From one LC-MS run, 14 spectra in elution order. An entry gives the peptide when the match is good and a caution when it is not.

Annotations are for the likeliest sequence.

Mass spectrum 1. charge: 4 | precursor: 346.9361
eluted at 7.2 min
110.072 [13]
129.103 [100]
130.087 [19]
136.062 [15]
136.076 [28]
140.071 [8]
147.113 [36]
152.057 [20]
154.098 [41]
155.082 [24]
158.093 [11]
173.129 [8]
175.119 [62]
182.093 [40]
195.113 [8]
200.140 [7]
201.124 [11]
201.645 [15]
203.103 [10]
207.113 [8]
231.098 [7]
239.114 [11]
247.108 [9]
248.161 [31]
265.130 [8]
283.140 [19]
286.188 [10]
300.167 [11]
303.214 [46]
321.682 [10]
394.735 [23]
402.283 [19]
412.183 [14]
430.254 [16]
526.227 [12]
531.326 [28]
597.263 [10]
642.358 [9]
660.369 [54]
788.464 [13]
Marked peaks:
| m/z | ion |
|---|---|
| 175.119 | y1 +R |
| 303.214 | y2 +K |
| 402.283 | y3 +V |
| 201.645 | y3^2 |
| 531.326 | y4 +E |
| 660.369 | y5 +E |
| 788.464 | y6 +K |
| 394.735 | y6^2 |
| 430.254 | y7^2 +A |
| 283.140 | b3 +QAT[-18.0106] |
| 412.183 | b4 +E |
| 526.227 | b5 +N |
| 597.263 | b6 +A |
| 158.093 | y1-17 |
| 286.188 | y2-17 |
| 642.358 | y5-18 |
| 321.682 | y5-18^2 |
| 182.093 | b2-18 |
| 265.130 | b3-18 |
| 155.082 | int AT[-18.0106] |
| 200.140 | int AK |
Proposed sequence: QAT[-18.0106]ENAKEEVKR
Match probability: 0.75
Next best: QATE[-18.0106]NAKEEVKR 0.10
Same sequence; the site is what is uncertain.
Source protein: Elongation factor 1-gamma (Eef1g, Q9D8N0)

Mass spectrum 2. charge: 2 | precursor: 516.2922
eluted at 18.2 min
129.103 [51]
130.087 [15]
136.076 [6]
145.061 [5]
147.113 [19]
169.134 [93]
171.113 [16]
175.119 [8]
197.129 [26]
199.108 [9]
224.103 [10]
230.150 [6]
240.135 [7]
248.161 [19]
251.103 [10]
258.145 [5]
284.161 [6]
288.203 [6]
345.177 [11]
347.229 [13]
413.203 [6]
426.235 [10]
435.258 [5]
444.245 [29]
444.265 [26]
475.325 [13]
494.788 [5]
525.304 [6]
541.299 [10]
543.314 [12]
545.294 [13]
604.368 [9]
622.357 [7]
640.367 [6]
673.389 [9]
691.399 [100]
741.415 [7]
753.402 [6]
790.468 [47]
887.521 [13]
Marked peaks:
| m/z | ion |
|---|---|
| 147.113 | y1 +K |
| 248.161 | y2 +T |
| 347.229 | y3 +V |
| 475.325 | y4 +K |
| 604.368 | y5 +E |
| 691.399 | y6 +S |
| 790.468 | y7 +V |
| 887.521 | y8 +P |
| 444.265 | y8^2 |
| 145.061 | b1 +[+43.0058]-T |
| 129.103 | y1-18 |
| 130.087 | y1-17 |
| 230.150 | y2-18 |
| 673.389 | y6-18 |
| 435.258 | y8-18^2 |
| 224.103 | b2-18 |
| 169.134 | int PV-28 |
| 197.129 | int PV |
| 240.135 | int EK-18 |
| 258.145 | int EK |
| 284.161 | int PVS |
| 345.177 | int SEK |
| 413.203 | int PVSE |
| 444.245 | int VSEK |
| 541.299 | int PVSEK |
| 640.367 | int PVSEKV |
Proposed sequence: [+43.0058]-TPVSEKVTK
Match probability: 0.90
PTMs: carbamylation on the N-terminus | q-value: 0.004 | Source protein: Albumin (ALB, P02769)

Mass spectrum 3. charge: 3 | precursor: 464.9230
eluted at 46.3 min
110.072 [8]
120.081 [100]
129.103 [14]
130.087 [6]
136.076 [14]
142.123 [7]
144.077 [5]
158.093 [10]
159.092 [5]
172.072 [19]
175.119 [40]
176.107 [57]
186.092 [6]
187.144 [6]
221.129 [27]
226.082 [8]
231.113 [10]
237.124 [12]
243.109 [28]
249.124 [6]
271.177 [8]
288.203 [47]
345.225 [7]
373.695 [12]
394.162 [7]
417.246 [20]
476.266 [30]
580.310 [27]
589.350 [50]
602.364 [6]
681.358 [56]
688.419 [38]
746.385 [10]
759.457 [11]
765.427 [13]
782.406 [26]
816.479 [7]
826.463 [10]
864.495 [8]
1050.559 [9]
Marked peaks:
| m/z | ion |
|---|---|
| 175.119 | y1 +R |
| 288.203 | y2 +L |
| 417.246 | y3 +E |
| 602.364 | y4 +K[+57.0215] |
| 765.427 | y5 +Y |
| 864.495 | y6 +V |
| 1050.559 | y8 +GE |
| 158.093 | y1-17 |
| 271.177 | y2-17 |
| 187.144 | a2 |
| 136.076 | Imm-Y |
Proposed sequence: LTQGEVYK[+57.0215]ELR
Match probability: 0.75

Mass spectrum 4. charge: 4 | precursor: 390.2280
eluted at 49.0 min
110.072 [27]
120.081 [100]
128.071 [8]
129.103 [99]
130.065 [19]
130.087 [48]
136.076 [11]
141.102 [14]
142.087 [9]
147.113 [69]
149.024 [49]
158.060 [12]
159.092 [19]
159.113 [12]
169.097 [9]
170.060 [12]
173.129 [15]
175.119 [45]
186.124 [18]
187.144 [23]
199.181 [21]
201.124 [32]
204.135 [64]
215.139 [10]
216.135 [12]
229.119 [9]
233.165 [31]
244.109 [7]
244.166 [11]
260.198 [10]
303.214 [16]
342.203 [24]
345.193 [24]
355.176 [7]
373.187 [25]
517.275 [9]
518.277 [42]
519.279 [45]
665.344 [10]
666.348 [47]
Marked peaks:
| m/z | ion |
|---|---|
| 147.113 | y1 +K |
| 342.203 | b3 +ILD |
| 129.103 | y1-18 |
| 130.087 | y1-17 |
| 201.124 | y2-17 |
| 199.181 | a2 |
Proposed sequence: ILDLIESGKK[+57.0215]EGAK
Match probability: 0.15
Next best: ILDLIESGK[+57.0215]KEGAK 0.15
Same sequence; the site is what is uncertain.

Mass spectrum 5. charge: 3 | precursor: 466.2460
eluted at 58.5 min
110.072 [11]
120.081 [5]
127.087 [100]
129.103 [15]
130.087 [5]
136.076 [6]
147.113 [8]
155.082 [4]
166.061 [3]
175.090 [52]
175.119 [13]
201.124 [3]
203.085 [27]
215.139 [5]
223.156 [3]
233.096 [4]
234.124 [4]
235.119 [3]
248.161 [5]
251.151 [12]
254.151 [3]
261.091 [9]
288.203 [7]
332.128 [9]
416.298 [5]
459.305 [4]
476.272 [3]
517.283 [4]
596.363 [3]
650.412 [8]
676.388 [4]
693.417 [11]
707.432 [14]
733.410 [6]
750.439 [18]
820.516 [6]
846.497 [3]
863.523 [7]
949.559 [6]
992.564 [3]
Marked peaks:
| m/z | ion |
|---|---|
| 175.119 | y1 +R |
| 288.203 | y2 +I |
| 459.305 | y3 +K[+43.0058] |
| 596.363 | y4 +H |
| 693.417 | y5 +P |
| 750.439 | y6 +G |
| 863.523 | y7 +L |
| 992.564 | y8 +E |
| 203.085 | b2 +AM |
| 676.388 | y5-17 |
| 733.410 | y6-17 |
| 846.497 | y7-17 |
| 175.090 | a2 |
| 127.087 | int GP-28 |
| 155.082 | int GP |
| 233.096 | int ME-28 |
| 235.119 | int PH |
| 261.091 | int ME |
| 332.128 | int AME |
| 110.072 | Imm-H |
Proposed sequence: AMAMELGPHK[+43.0058]IR
Match probability: 0.90
PTMs: carbamylation on K10 | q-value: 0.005 | Source protein: Carbonyl reductase [NADPH] 2 (Cbr2, P08074)

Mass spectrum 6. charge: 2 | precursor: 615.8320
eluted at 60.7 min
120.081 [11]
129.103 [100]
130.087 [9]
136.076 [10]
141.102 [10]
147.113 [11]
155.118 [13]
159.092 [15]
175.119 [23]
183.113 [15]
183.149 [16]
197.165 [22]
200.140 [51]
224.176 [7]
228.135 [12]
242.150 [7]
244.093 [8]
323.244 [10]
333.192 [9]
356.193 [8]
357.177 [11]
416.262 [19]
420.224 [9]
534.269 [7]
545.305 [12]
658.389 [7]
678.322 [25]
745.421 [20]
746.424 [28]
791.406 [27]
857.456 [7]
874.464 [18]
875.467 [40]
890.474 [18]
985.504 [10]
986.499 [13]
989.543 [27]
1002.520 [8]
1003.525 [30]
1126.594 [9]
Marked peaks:
| m/z | ion |
|---|---|
| 175.119 | y1 +R |
| 416.262 | y3 +LQ |
| 545.305 | y4 +E |
| 658.389 | y5 +L |
| 745.421 | y6 +S |
| 874.464 | y7 +E |
| 1002.520 | y8 +Q |
| 228.135 | b2 +NL |
| 356.193 | b3 +Q |
| 985.504 | y8-17 |
| 200.140 | a2 |
| 746.424 | y6 isotope |
| 875.467 | y7 isotope |
| 986.499 | y8-17 isotope |
| 1003.525 | y8 isotope |
Proposed sequence: NLQESLELQR isolated at M+1
Match probability: 0.99
PTMs: none | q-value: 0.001 | Source protein: Ciliary rootlet coiled-coil protein 2 (Crocc2, F6XLV1)

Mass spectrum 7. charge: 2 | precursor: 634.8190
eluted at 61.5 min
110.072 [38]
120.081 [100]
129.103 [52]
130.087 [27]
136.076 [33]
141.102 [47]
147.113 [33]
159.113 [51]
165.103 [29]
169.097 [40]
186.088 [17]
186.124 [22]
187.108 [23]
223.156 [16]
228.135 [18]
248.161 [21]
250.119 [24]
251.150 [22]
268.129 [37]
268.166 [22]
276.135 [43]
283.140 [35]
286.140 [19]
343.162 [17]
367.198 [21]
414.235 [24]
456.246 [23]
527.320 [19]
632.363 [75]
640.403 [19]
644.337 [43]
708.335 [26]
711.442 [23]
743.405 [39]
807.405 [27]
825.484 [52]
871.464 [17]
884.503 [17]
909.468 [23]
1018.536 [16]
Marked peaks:
| m/z | ion |
|---|---|
| 708.335 | y6 |
| 807.405 | y7 +V |
| 187.108 | b2 +SV |
| 644.337 | y6-64 |
| 743.405 | y7-64 |
| 871.464 | y8-64 |
| 1018.536 | y9-64 |
| 169.097 | b2-18 |
| 159.113 | a2 |
| 120.081 | Imm-F |
Proposed sequence: SVFQVSQ[+0.9840]M[+15.9949]VAR
Match probability: 0.35

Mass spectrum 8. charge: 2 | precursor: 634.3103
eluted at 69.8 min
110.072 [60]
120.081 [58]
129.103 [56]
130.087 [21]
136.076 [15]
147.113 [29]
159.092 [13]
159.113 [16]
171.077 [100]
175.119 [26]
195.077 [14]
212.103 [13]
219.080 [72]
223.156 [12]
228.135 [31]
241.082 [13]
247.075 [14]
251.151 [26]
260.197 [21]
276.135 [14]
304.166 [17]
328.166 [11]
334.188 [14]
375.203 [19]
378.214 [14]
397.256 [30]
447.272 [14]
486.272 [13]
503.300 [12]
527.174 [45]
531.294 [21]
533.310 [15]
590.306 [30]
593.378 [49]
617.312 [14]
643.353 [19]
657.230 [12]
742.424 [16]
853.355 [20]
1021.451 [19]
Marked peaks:
| m/z | ion |
|---|---|
| 147.113 | y1 +K |
| 260.197 | y2 +L |
| 397.256 | y3 +H |
| 593.378 | y5 +PV |
| 129.103 | y1-18 |
| 130.087 | y1-17 |
| 241.082 | b2-17 |
| 527.174 | b5-17 |
| 657.230 | b6-18 |
| 853.355 | b8-18 |
| 334.188 | int PVH |
| 447.272 | int PVHL |
| 110.072 | Imm-H |
Proposed sequence: QEDNGMPVHLK
Match probability: 0.90
PTMs: none | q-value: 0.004 | Source protein: Cytochrome c oxidase subunit 7A2, mitochondrial (Cox7a2, P48771)

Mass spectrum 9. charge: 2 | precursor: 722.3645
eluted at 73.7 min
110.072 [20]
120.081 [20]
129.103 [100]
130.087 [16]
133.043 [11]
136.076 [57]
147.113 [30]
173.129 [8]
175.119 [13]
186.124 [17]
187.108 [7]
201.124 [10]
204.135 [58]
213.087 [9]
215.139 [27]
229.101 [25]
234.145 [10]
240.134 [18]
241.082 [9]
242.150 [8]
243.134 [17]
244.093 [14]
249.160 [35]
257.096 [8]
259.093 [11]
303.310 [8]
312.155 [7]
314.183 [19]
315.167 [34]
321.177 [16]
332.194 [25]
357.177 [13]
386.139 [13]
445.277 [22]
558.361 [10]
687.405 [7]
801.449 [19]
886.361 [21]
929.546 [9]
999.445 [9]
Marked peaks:
| m/z | ion |
|---|---|
| 147.113 | y1 +K |
| 204.135 | y2 +G |
| 332.194 | y3 +Q |
| 445.277 | y4 +L |
| 558.361 | y5 +I |
| 687.405 | y6 +E |
| 801.449 | y7 +N |
| 929.546 | y8 +K |
| 257.096 | b2 +C[+39.9949]L |
| 386.139 | b3 +E |
| 886.361 | b7 |
| 999.445 | b8 +I |
| 129.103 | y1-18 |
| 130.087 | y1-17 |
| 186.124 | y2-18 |
| 187.108 | y2-17 |
| 314.183 | y3-18 |
| 315.167 | y3-17 |
| 229.101 | a2 |
| 357.177 | int NEI |
Proposed sequence: C[+39.9949]LEEKNEILQGK
Match probability: 0.75

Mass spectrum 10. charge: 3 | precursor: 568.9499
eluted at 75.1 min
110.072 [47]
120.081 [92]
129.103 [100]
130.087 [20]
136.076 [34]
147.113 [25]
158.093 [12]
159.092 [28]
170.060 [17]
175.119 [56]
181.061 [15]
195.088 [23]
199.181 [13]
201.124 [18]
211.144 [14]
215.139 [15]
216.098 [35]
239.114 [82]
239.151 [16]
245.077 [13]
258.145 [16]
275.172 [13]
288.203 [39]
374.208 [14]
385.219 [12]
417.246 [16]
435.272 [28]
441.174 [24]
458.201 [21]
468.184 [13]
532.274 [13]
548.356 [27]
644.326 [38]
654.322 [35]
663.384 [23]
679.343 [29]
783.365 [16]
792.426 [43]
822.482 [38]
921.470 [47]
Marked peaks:
| m/z | ion |
|---|---|
| 175.119 | y1 +R |
| 288.203 | y2 +L |
| 435.272 | y3 +F |
| 548.356 | y4 +L |
| 663.384 | y5 +D |
| 792.426 | y6 +E |
| 921.470 | y7 +E |
| 385.219 | b3 +VRE |
| 654.322 | b6 +PGD |
| 783.365 | b7 +E |
| 158.093 | y1-17 |
| 239.151 | b2-17 |
| 120.081 | Imm-F |
Proposed sequence: VREPGDEEEDLFLR isolated at M+1
Match probability: 0.99
PTMs: none | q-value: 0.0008 | Source protein: Lebercilin (Lca5, Q80ST9)

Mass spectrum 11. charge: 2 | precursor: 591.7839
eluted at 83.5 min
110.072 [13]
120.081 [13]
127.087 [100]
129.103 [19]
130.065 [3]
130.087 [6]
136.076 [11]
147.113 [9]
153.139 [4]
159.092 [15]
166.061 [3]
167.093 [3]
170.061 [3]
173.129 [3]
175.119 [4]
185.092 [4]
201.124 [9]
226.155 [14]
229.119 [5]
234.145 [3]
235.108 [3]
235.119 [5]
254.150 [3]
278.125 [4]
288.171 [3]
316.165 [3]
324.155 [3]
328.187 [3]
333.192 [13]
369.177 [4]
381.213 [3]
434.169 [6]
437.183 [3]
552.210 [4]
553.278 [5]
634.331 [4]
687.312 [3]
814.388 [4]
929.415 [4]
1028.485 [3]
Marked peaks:
| m/z | ion |
|---|---|
| 147.113 | y1 +K |
| 333.192 | y2 +W |
| 553.278 | y4 +GY |
| 814.388 | y6 +FN |
| 929.415 | y7 +D |
| 1028.485 | y8 +V |
| 254.150 | b2 +[+57.0215]-PV |
| 369.177 | b3 +D |
| 687.312 | b6 +FNG |
| 129.103 | y1-18 |
| 130.087 | y1-17 |
| 316.165 | y2-17 |
| 127.087 | a1 |
| 226.155 | a2 |
| 434.169 | int DFNG |
| 120.081 | Imm-F |
| 136.076 | Imm-Y |
| 159.092 | Imm-W |
Proposed sequence: [+57.0215]-PVDFNGYWK
Match probability: 0.90
PTMs: carbamidomethylation on the N-terminus | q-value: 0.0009 | Source protein: Retinol-binding protein 1 (Rbp1, Q00915)

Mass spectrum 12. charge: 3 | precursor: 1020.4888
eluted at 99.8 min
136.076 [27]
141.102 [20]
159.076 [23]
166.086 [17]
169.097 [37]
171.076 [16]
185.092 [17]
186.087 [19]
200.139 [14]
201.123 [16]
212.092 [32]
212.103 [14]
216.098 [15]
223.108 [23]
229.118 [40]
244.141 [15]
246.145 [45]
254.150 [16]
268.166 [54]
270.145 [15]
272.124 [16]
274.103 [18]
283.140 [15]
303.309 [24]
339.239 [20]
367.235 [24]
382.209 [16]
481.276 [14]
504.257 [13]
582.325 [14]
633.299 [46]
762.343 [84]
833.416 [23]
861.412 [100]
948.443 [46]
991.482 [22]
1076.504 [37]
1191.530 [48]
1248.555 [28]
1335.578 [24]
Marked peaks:
| m/z | ion |
|---|---|
| 246.145 | y2 +NL |
| 244.141 | b2 +RS |
| 504.257 | b4 +PY |
| 633.299 | b5 +E |
| 762.343 | b6 +E |
| 861.412 | b7 +V |
| 948.443 | b8 +S |
| 1076.504 | b10 +AG |
| 1191.530 | b11 +N[+0.9840] |
| 1248.555 | b12 +G |
| 1335.578 | b13 +S |
| 229.118 | y2-17 |
| 833.416 | a7 |
| 141.102 | int PA-28 |
| 159.076 | int SA |
| 169.097 | int PA |
| 185.092 | int SP |
| 186.087 | int AN |
| 201.123 | int SL |
| 212.103 | int NP |
| 216.098 | int TN |
| 268.166 | int PAV |
| 283.140 | int NPA |
| 367.235 | int PAVV |
| 382.209 | int NPAV |
| 136.076 | Imm-Y |
Proposed sequence: RSPYEEVSAGN[+0.9840]GSSSLSYTNPAVVTTSANL
Match probability: 0.90
PTMs: deamidation on N11 | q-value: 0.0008 | Source protein: Mucin-1 (Muc1, Q02496)

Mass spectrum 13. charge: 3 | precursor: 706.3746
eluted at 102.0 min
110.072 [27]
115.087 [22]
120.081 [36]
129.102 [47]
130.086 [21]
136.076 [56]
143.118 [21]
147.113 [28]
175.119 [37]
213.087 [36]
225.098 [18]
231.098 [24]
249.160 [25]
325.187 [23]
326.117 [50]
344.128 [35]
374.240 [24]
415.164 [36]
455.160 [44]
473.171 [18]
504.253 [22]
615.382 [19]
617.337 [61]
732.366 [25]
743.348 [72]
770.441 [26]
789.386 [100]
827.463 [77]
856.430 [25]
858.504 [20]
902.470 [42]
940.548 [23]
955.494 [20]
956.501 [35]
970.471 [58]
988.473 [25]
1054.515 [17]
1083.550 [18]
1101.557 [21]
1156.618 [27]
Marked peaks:
| m/z | ion |
|---|---|
| 175.119 | y1 +R |
| 504.253 | y4 +NTN |
| 617.337 | y5 +L |
| 732.366 | y6 +D |
| 789.386 | y7 +G |
| 902.470 | y8 +L |
| 988.473 | b9 |
| 1101.557 | b10 +L |
| 970.471 | b9-18 |
| 1083.550 | b10-18 |
| 249.160 | a2 |
| 110.072 | Imm-H |
| 136.076 | Imm-Y |
Proposed sequence: YLVAHTSDTLLLGDLNTNR isolated at M+1
Match probability: 0.90
PTMs: none | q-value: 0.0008 | Source protein: Intraflagellar transport protein 172 homolog (Ift172, Q6VH22)

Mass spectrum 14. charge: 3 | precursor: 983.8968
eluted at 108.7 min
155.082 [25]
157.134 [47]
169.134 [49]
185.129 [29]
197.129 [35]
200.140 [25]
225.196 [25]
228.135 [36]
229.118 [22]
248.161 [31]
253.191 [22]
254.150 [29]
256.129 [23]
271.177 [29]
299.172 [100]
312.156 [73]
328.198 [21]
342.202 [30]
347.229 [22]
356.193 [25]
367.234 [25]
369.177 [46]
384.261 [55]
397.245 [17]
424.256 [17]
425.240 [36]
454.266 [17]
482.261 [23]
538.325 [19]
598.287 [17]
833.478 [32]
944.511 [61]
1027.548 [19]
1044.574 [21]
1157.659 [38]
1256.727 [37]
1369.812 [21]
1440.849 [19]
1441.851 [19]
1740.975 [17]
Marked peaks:
| m/z | ion |
|---|---|
| 248.161 | y2 +TK |
| 347.229 | y3 +V |
| 833.478 | y7 |
| 299.172 | b3 +[+57.0215]-ALG |
| 356.193 | b4 +G |
| 944.511 | y8-17 |
| 271.177 | a3 |
| 328.198 | a4 |
| 228.135 | int LGG |
| 254.150 | int GPV |
| 312.156 | int PVD |
| 342.202 | int DLL |
| 367.234 | int IGPV |
| 369.177 | int GPVD |
| 425.240 | int PVDL |
| 538.325 | int PVDLL |
Proposed sequence: [+57.0215]-ALGGIGPVDLLVNNAALVIMQPFLEVTK
Match probability: 0.35

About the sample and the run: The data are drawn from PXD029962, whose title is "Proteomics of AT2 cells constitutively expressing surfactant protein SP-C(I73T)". The material is from Mus musculus. Proteins were proteolysed with trypsin. Mass spectrometer Q Exactive HF, fragmentation HCD.